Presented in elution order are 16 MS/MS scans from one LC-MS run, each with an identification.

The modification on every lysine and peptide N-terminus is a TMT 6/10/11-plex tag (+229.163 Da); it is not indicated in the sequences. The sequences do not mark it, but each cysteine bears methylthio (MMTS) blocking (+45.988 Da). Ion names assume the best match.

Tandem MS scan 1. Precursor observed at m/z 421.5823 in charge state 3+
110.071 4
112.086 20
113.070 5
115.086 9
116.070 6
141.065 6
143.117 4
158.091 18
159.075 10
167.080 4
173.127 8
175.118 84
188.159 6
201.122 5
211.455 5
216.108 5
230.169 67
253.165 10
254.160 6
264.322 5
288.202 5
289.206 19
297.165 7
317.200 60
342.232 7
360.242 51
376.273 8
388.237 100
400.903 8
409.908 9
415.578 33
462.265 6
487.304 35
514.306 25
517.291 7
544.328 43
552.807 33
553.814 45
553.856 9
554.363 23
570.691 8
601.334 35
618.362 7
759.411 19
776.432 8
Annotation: y1 175.118, y5 618.362, y7 776.432, b1 317.200, b2 388.237, b3 487.304, b4 544.328, y1-NH3 158.091, y4-NH3 514.306, y5-NH3 601.334, y7-NH3 759.411, a1 289.206, a2 360.242, precursor-H2O^3 415.578, internal GT-H2O 141.065, internal GT 159.075, internal SL-CO 173.127, internal SL 201.122, immonium R-NH3 112.086, intact tag 230.169
Proposed sequence: SAVGTSSLRR
P(correct): 0.99

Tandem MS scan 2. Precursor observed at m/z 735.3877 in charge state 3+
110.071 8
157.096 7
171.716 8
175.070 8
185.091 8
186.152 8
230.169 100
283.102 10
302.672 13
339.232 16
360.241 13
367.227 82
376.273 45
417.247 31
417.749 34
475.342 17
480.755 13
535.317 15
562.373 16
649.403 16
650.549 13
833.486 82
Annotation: y1 376.273, y2 475.342, y3 562.373, y4 649.403, y6 833.486, y6^2 417.247, b1 367.227, b3 535.317, y8-NH3^2 480.755, b4-H2O^2 302.672, a1 339.232, internal SP-CO 157.096, internal SS 175.070, internal SP 185.091, immonium H 110.071, intact tag 230.169
Proposed sequence: HPASLSSSGSSGSPSSSVK
P(correct): 0.90

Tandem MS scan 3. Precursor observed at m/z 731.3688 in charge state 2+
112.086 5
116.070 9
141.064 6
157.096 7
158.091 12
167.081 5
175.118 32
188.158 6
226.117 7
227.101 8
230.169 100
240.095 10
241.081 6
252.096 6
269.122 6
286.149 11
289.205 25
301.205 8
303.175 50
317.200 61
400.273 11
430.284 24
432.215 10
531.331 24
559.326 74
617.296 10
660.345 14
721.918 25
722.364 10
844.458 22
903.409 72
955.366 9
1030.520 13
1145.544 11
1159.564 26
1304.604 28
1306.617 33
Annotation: y1 175.118, y2 303.175, y3 432.215, y8 903.409, y10 1145.544, b1 317.200, b2 430.284, b3 559.326, b6 844.458, b8 1030.520, b9 1159.564, y1-NH3 158.091, y2-NH3 286.149, a1 289.205, a3 531.331, precursor-H2O^2 722.364, internal EP 227.101, immonium R-NH3 112.086, intact tag 230.169
Proposed sequence: SLEPSTGEEQR
P(correct): 0.99

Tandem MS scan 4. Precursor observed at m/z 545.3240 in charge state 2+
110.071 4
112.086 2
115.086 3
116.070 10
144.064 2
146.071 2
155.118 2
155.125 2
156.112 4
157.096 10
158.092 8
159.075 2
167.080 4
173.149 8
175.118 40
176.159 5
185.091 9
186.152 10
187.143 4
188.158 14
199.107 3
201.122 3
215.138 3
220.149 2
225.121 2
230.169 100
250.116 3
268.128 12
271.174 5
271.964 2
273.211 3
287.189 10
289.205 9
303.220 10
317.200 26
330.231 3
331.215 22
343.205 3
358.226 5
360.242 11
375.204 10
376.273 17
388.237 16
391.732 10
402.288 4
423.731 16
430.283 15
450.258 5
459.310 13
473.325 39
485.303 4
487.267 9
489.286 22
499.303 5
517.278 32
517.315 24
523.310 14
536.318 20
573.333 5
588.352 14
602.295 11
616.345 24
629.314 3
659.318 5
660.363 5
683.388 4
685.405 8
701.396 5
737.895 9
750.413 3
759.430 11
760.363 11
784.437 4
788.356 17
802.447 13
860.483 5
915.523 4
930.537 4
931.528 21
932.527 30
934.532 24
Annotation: y1 175.118, y5 573.333, y6 660.363, y7 759.430, b1 331.215, b2 430.283, b3 517.315, b5 701.396, b6 802.447, b7 915.523, y1-NH3 158.092, y2-NH3 271.174, b3-H2O 499.303, b5-H2O 683.388, b6-H2O 784.437, a1 303.220, a2 402.288, precursor-H2O^2 536.318, immonium R-NH3 112.086, intact tag 230.169
Proposed sequence: TVSPSTIR
P(correct): 0.99

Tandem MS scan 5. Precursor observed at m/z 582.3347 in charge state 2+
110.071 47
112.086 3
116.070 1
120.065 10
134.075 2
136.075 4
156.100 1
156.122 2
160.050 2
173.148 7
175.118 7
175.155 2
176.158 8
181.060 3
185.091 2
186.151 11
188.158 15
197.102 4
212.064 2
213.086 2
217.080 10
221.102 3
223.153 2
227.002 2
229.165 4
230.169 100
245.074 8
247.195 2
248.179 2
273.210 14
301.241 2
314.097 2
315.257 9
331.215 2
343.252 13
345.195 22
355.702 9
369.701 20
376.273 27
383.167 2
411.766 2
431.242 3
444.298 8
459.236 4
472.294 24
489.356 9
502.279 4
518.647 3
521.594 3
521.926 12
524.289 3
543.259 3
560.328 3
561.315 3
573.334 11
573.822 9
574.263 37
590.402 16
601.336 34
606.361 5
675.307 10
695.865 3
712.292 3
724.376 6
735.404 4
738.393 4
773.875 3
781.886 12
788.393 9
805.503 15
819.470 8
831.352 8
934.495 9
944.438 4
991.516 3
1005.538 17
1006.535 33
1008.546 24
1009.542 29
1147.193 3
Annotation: y1 376.273, y2 489.356, y3 590.402, b3 459.236, b4 574.263, b5 675.307, b6 788.393, a3 431.242, precursor-NH3^2 573.822, intact tag 230.169
Proposed sequence: GGDDTLK
P(correct): 0.85

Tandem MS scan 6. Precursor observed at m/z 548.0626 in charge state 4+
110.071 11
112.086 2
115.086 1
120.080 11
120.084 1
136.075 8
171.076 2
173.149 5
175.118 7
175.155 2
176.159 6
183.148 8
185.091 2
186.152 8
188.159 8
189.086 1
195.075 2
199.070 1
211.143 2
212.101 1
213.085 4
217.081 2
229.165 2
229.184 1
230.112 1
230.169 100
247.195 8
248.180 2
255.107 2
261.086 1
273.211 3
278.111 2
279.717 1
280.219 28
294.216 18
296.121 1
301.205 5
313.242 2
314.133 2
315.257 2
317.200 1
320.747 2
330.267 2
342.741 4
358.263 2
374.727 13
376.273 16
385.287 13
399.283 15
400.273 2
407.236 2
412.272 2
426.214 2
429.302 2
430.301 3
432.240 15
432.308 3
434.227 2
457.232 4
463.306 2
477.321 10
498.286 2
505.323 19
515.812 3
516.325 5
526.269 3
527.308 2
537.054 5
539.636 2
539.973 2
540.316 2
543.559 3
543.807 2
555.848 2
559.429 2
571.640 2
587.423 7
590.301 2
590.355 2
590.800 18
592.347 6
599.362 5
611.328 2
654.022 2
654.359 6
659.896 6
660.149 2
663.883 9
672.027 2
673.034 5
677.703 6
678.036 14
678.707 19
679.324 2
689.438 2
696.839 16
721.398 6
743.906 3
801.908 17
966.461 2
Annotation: y1 376.273, y2 477.321, y3 592.347, y4^2 374.727, y5^2 432.240, y8^2 590.800, y10^2 696.839, y12^2 801.908, b1 587.423, b1^2 294.216, b2^2 342.741, b3^2 399.283, b5^2 505.323, b6^2 555.848, b7^2 599.362, b8^2 663.883, b9^2 721.398, b11^3 571.640, y1-H2O 358.263, b7-H2O^2 590.355, a1 559.429, precursor-H2O^4 543.559, precursor-NH3^4 543.807, internal PDT-H2O 296.121, internal PDT 314.133, immonium R-NH3 112.086, intact tag 230.169
Proposed sequence: KPLPDTSEDRDTK
P(correct): 0.99

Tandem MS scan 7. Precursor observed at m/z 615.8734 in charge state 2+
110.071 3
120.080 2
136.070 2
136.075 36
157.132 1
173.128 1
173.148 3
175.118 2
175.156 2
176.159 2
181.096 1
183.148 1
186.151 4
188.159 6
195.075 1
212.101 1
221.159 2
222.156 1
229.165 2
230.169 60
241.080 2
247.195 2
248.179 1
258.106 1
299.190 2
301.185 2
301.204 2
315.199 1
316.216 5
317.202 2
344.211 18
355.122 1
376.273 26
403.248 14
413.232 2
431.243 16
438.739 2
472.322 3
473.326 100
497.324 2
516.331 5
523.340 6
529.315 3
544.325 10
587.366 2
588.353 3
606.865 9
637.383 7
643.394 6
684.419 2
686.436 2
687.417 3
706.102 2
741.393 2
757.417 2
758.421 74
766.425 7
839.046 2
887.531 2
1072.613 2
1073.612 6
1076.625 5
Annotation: y1 376.273, y2 473.326, y3 588.353, y4 687.417, y6 887.531, b1 344.211, b2 431.243, b3 544.325, b4 643.394, b5 758.421, b2-H2O 413.232, b5-NH3 741.393, a1 316.216, a2 403.248, a3 516.331, precursor-H2O^2 606.865, intact tag 230.169
Proposed sequence: NSIVDPK
P(correct): 0.99

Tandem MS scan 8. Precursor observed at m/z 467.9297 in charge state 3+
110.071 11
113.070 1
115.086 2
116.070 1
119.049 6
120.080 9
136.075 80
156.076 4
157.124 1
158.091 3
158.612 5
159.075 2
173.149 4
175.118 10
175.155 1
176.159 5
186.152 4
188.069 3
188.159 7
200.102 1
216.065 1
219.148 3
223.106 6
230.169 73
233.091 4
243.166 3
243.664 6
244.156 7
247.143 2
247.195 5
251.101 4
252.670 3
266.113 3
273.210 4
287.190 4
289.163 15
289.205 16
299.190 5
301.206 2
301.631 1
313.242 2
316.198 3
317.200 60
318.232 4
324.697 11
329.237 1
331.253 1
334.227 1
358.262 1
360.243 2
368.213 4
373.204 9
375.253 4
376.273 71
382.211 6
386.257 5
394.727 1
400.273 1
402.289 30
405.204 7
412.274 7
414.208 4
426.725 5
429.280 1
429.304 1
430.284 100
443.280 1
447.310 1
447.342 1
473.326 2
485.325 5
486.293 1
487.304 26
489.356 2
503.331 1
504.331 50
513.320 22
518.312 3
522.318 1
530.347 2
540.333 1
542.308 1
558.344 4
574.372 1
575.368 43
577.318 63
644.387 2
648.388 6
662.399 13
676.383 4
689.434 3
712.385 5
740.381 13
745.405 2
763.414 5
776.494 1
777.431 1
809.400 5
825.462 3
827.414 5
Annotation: y1 376.273, y2 504.331, y2^2 252.670, y3 575.368, y4 662.399, y5 825.462, b1 317.200, b2 430.284, b3 577.318, b4 740.381, b5 827.414, y1-H2O 358.262, y2-NH3 487.304, y2-NH3^2 244.156, y3-NH3 558.344, y4-H2O 644.387, b2-H2O 412.274, b3-CH4SO 513.320, b4-CH4SO 676.383, b5-CH4SO 763.414, b5-H2O 809.400, a1 289.205, a2 402.289, a4 712.385, internal SA 159.075, internal AQ 200.102, internal YS-CO 223.106, internal YS-H2O 233.091, internal YS 251.101, immonium Y 136.075, intact tag 230.169
Proposed sequence: SLM[Oxidation]YSAQK
P(correct): 0.99

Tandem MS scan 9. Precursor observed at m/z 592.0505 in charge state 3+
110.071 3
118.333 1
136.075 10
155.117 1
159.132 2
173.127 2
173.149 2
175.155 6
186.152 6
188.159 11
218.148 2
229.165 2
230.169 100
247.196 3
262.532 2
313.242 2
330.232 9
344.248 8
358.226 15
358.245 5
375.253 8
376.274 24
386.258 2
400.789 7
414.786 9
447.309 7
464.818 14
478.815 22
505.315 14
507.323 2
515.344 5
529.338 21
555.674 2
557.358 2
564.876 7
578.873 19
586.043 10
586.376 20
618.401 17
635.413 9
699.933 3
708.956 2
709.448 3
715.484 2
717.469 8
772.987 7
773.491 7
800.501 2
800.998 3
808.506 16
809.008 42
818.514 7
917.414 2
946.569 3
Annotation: y1 376.274, y2 505.315, y3 618.401, y4 717.469, y5 818.514, y6 946.569, y8^2 708.956, b1 358.226, b2 715.484, b2^2 358.245, b3^2 414.786, b4^2 478.815, b5^2 529.338, b6^2 578.873, b7^2 635.413, b8^2 699.933, y5-H2O 800.501, a1 330.232, precursor-H2O^3 586.043, precursor-NH3^3 586.376, intact tag 230.169
Proposed sequence: QKLQTVLEK
P(correct): 0.99

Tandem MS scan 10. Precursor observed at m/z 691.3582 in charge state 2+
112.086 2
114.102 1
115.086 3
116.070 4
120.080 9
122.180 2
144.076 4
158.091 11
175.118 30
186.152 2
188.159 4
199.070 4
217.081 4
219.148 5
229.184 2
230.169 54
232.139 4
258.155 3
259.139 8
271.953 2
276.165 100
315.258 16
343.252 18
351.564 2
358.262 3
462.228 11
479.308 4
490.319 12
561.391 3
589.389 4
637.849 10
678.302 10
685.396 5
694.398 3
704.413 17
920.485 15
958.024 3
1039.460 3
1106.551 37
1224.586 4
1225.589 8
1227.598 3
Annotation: y1 175.118, y2 276.165, y4 462.228, y6 678.302, y9 1039.460, b1 343.252, b2 490.319, b3 589.389, b4 704.413, b6 920.485, b8 1106.551, y1-NH3 158.091, y2-H2O 258.155, y2-NH3 259.139, a1 315.258, a3 561.391, internal DT-H2O 199.070, internal DT 217.081, immonium R-NH3 112.086, immonium F 120.080, intact tag 230.169
Proposed sequence: LFVDTDADTR
P(correct): 0.99

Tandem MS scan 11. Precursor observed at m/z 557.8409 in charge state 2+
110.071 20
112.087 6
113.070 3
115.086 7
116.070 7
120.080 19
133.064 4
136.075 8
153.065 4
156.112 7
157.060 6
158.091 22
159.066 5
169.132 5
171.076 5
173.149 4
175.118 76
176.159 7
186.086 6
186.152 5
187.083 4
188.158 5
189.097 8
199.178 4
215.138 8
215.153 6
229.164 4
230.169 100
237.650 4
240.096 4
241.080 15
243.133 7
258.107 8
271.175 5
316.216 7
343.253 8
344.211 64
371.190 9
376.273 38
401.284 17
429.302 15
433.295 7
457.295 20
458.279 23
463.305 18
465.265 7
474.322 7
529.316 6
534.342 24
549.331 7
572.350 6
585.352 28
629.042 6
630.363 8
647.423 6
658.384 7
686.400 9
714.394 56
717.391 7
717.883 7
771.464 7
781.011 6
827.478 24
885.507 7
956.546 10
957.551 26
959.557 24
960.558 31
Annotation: y1 175.118, y3 401.284, y5 658.384, y6 771.464, b1 344.211, b2 457.295, b3 585.352, b4 714.394, b5 827.478, y1-NH3 158.091, y2-NH3 271.175, a1 316.216, a2 429.302, a4 686.400, precursor-NH3^2 549.331, internal IQE 371.190, immonium R-NH3 112.087, intact tag 230.169
Proposed sequence: NIQELLR
P(correct): 0.95

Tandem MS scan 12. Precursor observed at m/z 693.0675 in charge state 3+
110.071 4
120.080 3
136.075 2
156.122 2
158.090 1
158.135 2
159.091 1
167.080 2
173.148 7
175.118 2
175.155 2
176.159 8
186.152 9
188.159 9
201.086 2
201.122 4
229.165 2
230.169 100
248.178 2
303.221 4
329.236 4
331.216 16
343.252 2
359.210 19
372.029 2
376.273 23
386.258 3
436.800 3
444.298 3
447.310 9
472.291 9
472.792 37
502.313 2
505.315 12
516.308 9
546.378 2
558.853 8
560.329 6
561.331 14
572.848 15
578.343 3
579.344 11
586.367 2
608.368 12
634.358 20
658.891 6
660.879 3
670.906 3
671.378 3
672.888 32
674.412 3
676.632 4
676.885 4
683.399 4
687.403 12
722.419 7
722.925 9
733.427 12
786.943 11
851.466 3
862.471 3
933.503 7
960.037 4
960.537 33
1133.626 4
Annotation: y1 376.273, y2 505.315, y3 634.358, y4 733.427, y5 862.471, y6 933.503, y8 1133.626, b1 359.210, b2 472.291, b4^2 472.792, b5^2 516.308, b6^2 572.848, b7^2 608.368, b8^2 672.888, b9^2 722.419, b10^2 786.943, b11^2 851.466, a1 331.216, a2 444.298, internal AE 201.086, internal SL 201.122, intact tag 230.169, b9^2 iso1 722.925
Proposed sequence: EIKDSLAEVEEK
P(correct): 0.99

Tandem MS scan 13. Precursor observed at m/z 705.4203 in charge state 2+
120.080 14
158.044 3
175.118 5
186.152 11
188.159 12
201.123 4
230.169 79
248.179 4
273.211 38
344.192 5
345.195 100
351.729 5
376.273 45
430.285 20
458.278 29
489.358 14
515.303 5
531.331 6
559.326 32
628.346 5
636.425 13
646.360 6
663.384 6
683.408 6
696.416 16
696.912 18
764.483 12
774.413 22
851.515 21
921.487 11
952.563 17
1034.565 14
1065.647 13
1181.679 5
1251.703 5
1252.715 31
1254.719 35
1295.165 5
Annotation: y1 376.273, y2 489.358, y3 636.425, y4 764.483, y5 851.515, y6 952.563, y7 1065.647, b1 345.195, b2 458.278, b3 559.326, b4 646.360, b5 774.413, b6 921.487, b7 1034.565, b4-H2O 628.346, a2 430.285, a3 531.331, precursor-H2O^2 696.416, precursor-NH3^2 696.912, immonium F 120.080, intact tag 230.169
Proposed sequence: DLTSQFLK
P(correct): 0.99

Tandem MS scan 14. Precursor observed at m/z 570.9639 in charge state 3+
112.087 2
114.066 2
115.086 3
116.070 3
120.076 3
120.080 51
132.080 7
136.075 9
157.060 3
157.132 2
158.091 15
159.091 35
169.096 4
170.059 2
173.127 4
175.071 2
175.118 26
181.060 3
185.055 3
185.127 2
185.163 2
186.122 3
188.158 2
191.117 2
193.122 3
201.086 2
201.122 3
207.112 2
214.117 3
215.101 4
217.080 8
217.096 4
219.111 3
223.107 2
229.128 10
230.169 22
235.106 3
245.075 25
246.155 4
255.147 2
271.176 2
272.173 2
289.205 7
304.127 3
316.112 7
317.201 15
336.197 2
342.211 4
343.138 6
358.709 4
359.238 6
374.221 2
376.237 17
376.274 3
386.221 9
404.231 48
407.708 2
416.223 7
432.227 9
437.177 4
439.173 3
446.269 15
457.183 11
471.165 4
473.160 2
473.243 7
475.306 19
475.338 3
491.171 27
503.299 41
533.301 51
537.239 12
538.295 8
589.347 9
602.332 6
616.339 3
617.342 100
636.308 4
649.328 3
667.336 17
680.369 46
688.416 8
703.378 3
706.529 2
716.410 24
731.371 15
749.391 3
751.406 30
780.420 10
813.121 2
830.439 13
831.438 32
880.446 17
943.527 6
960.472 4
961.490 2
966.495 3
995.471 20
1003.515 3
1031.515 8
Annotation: y1 175.118, y2 246.155, y3 359.238, y4 446.269, y5 533.301, y6 680.369, y7 751.406, y8 880.446, y9 995.471, b1 317.201, b2 404.231, b3 503.299, b4 617.342, b5 716.410, b6 831.438, b7 960.472, b8 1031.515, y1-NH3 158.091, y2-NH3 229.128, y3-NH3 342.211, b2-H2O 386.221, a1 289.205, a2 376.237, a3 475.306, a4 589.347, a5 688.416, a8 1003.515, internal SS-H2O 157.060, internal LA-CO 157.132, internal SL-CO 173.127, internal SS 175.071, internal LA 185.127, internal VN-CO 186.122, internal AF-CO 191.117, internal EA 201.086, internal SL 201.122, internal FS-CO 207.112, internal VN 214.117, internal VD 215.101, internal DE-CO 217.080, internal FS-H2O 217.096, internal AF 219.111, internal FS 235.106, internal DE 245.075, internal DEA 316.112, immonium R-NH3 112.087, immonium F 120.080, intact tag 230.169
Proposed sequence: SSVNVDEAFSSLAR
P(correct): 0.99

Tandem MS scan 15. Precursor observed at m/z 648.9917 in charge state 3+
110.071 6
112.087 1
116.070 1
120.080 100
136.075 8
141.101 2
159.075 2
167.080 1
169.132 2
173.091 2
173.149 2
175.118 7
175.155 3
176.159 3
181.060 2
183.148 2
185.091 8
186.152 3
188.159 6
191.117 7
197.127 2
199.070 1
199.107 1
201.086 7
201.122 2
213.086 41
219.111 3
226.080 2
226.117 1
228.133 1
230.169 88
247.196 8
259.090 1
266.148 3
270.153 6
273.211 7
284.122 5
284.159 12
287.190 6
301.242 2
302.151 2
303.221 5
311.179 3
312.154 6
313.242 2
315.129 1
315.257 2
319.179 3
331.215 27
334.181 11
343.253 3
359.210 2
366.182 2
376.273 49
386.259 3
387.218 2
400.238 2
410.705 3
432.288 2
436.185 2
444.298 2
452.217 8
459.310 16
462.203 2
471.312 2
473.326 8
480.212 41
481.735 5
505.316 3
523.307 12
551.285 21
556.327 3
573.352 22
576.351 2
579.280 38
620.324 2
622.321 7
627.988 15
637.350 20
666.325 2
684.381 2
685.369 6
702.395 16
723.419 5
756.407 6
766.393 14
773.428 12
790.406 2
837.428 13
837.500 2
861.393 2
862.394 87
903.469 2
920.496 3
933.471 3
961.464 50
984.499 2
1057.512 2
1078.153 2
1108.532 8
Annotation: y1 376.273, y2 523.307, y3 637.350, y3^2 319.179, y4 766.393, y5 837.428, y6 984.499, b1 331.215, b2 480.212, b3 579.280, b6 862.394, b7 961.464, b8 1108.532, y2-CH4SO 459.310, y3-CH4SO 573.352, y3-NH3 620.324, y4-CH4SO 702.395, y5-CH4SO 773.428, y5-NH3^2 410.705, y6-CH4SO 920.496, b2-H2O 462.203, a1 303.221, a2 452.217, a3 551.285, a7 933.471, internal AE-CO 173.091, internal PD-CO 185.091, internal FA-CO 191.117, internal AE 201.086, internal PD 213.086, internal FA 219.111, internal APD 284.122, internal PDV 312.154, internal AEN 315.129, immonium F 120.080, intact tag 230.169
Proposed sequence: TCVAPDVFAENM[Oxidation]K
P(correct): 0.99

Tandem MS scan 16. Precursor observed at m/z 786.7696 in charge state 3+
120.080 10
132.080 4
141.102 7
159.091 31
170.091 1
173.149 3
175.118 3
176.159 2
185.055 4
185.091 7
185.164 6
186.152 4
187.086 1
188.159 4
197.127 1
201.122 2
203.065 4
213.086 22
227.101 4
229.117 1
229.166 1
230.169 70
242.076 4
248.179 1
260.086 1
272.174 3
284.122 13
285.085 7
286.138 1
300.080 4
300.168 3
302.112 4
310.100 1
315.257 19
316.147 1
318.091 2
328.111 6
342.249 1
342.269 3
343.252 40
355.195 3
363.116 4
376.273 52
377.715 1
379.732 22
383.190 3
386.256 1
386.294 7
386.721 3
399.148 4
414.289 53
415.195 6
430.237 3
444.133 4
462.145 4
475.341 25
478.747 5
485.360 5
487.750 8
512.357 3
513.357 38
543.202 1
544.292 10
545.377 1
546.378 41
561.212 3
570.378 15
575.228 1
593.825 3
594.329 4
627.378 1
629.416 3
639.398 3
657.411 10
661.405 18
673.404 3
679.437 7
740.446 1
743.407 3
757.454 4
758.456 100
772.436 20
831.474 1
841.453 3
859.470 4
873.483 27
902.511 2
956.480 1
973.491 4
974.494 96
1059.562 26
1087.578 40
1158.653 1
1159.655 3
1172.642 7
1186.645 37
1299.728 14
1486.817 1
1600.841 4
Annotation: y1 376.273, y2 475.341, y3 546.378, y4 661.405, y5 758.456, y5^2 379.732, y6 873.483, y7 1059.562, y8 1172.642, b1 343.252, b2 414.289, b3 513.357, b4 570.378, b5 657.411, b6 772.436, b7 859.470, b8 974.494, b9 1087.578, b10 1186.645, b11 1299.728, b13 1600.841, y5-H2O 740.446, b5-H2O 639.398, b7-H2O 841.453, b8-H2O 956.480, a1 315.257, a2 386.294, a3 485.360, a5 629.416, a7 831.474, a10 1158.653, internal SD-H2O 185.055, internal DP-CO 185.091, internal DL-CO 201.122, internal SD 203.065, internal DP 213.086, internal DL 229.117, internal GSD-H2O 242.076, internal GSD 260.086, internal IW-CO 272.174, internal PDA 284.122, internal DAV 286.138, internal DSD-H2O 300.080, internal IW 300.168, internal WD 302.112, internal SDL 316.147, internal DSD 318.091, internal DPD 328.111, internal PDAV 383.190, internal DPDA 399.148, internal IWD 415.195, immonium W 159.091, intact tag 230.169
Proposed sequence: IAVGSDSDLVIWDPDAVK
P(correct): 0.99

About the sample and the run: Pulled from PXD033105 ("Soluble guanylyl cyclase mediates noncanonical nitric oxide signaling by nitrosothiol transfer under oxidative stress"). Species listed for the study: Mus musculus and Rattus norvegicus. The study asks how soluble guanylyl cyclase (GC1) alpha subunit transfers nitrosothiols to other proteins (transnitrosation) under oxidative stress, including to oxidized thioredoxin 1 and RhoA. Cysteine S-nitrosation targets were identified by TMT-labelled quantitative proteomics with biotin-switch enrichment of modified peptides. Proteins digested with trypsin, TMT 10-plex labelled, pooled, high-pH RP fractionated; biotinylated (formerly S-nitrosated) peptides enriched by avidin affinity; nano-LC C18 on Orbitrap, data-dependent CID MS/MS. The protease used was trypsin. Recorded on Q Exactive HF.